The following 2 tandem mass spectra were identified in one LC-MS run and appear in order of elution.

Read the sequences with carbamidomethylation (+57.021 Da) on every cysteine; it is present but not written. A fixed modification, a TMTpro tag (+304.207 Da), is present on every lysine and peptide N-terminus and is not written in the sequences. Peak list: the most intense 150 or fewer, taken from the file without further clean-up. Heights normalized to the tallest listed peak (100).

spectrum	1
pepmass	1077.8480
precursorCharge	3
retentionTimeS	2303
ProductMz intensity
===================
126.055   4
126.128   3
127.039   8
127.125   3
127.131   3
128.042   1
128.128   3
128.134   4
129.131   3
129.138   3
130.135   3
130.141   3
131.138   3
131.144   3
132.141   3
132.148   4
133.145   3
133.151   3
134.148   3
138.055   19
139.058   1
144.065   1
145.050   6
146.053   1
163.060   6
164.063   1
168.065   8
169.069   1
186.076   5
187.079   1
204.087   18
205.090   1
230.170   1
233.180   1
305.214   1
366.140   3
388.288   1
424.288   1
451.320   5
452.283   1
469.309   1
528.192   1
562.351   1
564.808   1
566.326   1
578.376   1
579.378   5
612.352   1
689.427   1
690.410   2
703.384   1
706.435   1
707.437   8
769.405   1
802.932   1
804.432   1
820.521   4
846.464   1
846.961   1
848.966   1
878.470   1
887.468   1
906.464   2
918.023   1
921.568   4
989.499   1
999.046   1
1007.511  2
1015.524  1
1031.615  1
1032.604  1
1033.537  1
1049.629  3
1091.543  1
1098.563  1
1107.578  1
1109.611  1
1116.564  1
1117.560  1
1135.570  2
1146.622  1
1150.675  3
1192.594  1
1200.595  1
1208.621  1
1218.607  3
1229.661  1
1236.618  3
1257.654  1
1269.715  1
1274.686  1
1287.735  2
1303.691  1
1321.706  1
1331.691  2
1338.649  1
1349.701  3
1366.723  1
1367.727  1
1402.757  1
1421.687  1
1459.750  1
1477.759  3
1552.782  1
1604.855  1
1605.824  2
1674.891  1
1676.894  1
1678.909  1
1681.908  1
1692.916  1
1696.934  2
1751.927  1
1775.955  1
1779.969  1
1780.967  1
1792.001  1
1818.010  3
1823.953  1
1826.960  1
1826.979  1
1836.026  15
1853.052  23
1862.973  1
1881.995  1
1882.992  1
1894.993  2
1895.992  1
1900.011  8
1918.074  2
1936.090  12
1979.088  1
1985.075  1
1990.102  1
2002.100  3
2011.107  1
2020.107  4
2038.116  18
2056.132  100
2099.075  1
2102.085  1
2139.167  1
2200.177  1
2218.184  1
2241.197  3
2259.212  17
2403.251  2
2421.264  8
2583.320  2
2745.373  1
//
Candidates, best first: {"FN[Glycan:HexNAc2Hex6]HTQTIQQK": "strong"}
Peak identities: tag reporter 126.128, tag reporter 127.125, tag reporter 127.131, tag reporter 128.128, tag reporter 128.134, tag reporter 129.131, tag reporter 129.138, tag reporter 130.135, tag reporter 130.141, tag reporter 131.138, tag reporter 131.144, tag reporter 132.141, tag reporter 132.148, tag reporter 133.145, tag reporter 133.151, tag reporter 134.148, HexNAc fragment oxonium 138.055, HexNAc fragment oxonium isotope 139.058, HexNAc fragment oxonium 144.065, HexNAc-2H2O oxonium 168.065, HexNAc-2H2O oxonium isotope 169.069, HexNAc-H2O oxonium 186.076, HexNAc-H2O oxonium isotope 187.079, HexNAc oxonium 204.087, HexNAc oxonium isotope 205.090, intact tag 305.214, HexHexNAc oxonium 366.140, y1 451.320, b1 452.283, y2 579.378, y3-H2O 689.427, y3-NH3 690.410, b3 703.384, y3 707.437, y4 820.521, y5 921.568, b6-H2O 1015.524, y6 1049.629, y7 1150.675, y8 1287.735, Y0 1853.052, Y1 2056.132, Y2 2259.212, Y3 2421.264, Y4 2583.320

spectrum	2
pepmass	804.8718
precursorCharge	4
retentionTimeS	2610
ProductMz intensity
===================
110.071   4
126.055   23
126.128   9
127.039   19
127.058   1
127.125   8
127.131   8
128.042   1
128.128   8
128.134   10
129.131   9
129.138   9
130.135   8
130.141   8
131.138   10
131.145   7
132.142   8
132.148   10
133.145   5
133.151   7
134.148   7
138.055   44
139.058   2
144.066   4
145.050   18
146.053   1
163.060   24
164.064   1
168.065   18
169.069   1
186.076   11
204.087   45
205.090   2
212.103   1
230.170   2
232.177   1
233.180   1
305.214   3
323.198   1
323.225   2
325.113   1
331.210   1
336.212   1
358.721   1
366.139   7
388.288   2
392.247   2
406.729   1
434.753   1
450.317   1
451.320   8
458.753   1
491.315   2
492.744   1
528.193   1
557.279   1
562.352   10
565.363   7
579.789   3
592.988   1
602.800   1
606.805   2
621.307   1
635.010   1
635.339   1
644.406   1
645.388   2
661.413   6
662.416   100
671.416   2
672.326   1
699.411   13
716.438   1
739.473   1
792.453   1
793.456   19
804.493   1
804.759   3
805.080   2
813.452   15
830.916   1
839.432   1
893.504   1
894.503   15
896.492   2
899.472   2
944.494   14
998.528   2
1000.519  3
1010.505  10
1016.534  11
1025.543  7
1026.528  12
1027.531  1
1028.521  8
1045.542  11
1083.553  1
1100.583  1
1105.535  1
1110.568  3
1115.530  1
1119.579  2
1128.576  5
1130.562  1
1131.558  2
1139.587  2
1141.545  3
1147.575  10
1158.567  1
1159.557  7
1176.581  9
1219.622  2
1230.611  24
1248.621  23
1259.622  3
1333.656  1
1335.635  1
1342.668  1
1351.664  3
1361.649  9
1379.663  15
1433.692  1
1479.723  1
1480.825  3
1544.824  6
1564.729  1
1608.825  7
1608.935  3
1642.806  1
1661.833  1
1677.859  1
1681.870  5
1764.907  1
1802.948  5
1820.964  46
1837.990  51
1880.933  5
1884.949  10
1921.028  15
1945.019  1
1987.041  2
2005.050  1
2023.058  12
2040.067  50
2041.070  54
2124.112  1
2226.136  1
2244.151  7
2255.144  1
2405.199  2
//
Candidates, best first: {"SVAHN[Glycan:HexNAc2Hex6]MTMPNK": "strong"}
Peak identities: immonium H 110.071, tag reporter 126.128, tag reporter 127.125, tag reporter 127.131, tag reporter 128.128, tag reporter 128.134, tag reporter 129.131, tag reporter 129.138, tag reporter 130.135, tag reporter 130.141, tag reporter 131.138, tag reporter 131.145, tag reporter 132.142, tag reporter 132.148, tag reporter 133.145, tag reporter 133.151, tag reporter 134.148, HexNAc fragment oxonium 138.055, HexNAc fragment oxonium isotope 139.058, HexNAc fragment oxonium 144.066, HexNAc-2H2O oxonium 168.065, HexNAc-2H2O oxonium isotope 169.069, HexNAc-H2O oxonium 186.076, HexNAc oxonium 204.087, HexNAc oxonium isotope 205.090, internal-PN 212.103, intact tag 305.214, HexHexNAc oxonium 366.139, b1 392.247, y1 451.320, b2 491.315, Hex2HexNAc oxonium 528.193, b3 562.352, y2 565.363, b8-H2O^2 579.789, y3-H2O 644.406, y3-NH3 645.388, y3 662.416, a4 671.416, b4 699.411, y4 793.456, b5 813.452, y5 894.503, b6 944.494, y6 1025.543, b7-NH3 1028.521, b7 1045.542, y7 1139.587, b8-NH3 1159.557, b8 1176.581, y8-NH3 1259.622, Y0 1837.990, Y2 2244.151

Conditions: In terms of species, the sample is from Rattus norvegicus. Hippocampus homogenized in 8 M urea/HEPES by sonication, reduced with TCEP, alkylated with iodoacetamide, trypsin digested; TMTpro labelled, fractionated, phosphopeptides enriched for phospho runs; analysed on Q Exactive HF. Recorded for this sample: material: hippocampus; time: young adult (8 weeks old at start); tmt mix: ethanol gavage and water gavage rats; fraction: 5. The proteins were cleaved with trypsin. The spectra were recorded on Q Exactive HF.